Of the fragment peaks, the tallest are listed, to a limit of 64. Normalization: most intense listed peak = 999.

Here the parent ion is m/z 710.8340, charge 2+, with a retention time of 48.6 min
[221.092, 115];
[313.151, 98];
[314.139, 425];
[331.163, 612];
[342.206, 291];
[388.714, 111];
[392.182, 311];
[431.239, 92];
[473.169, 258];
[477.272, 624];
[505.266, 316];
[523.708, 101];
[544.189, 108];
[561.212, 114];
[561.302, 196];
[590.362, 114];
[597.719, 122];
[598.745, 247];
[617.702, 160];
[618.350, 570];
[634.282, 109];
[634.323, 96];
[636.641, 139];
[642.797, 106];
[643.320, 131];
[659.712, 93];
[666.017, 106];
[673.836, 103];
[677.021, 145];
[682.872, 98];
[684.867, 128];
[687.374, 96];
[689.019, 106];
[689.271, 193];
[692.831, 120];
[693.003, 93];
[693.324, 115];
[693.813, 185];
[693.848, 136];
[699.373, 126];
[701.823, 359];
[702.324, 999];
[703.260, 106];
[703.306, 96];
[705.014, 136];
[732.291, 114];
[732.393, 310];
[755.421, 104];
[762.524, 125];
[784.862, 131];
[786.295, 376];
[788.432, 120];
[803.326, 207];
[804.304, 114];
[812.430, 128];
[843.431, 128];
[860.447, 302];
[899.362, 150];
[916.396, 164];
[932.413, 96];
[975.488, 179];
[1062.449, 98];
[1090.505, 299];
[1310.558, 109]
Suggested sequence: LLDYLNQDDPNT
ID confidence: 0.99
Calculated monoisotopic mass: 1419.6518 Da
Precursor mass error: +1.2 ppm
Share of listed intensity explained: 59%
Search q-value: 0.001
Neutral mass: 1419.653 Da
Stretches of unproven order: L1-D3, P10-T12
Marked peaks: 313.151 is y3-H2O; 314.139 is y3-NH3; 331.163 is y3; 342.206 is b3; 392.182 is int LDY; 477.272 is a4; 505.266 is b4; 544.189 is y5-NH3; 561.212 is y5; 618.350 is b5; 689.271 is y6; 701.823 is p-H2O++; 702.324 is p-NH3++; 732.393 is b6; 786.295 is y7-NH3; 803.326 is y7; 843.431 is b7-NH3; 860.447 is b7; 899.362 is y8-NH3; 916.396 is y8; 975.488 is b8; 1062.449 is y9-NH3; 1090.505 is b9

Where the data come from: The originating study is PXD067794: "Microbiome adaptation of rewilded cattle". Taxon: Bos taurus. Protease for the digest: trypsin. For these measurements the instrument was timsTOF Pro.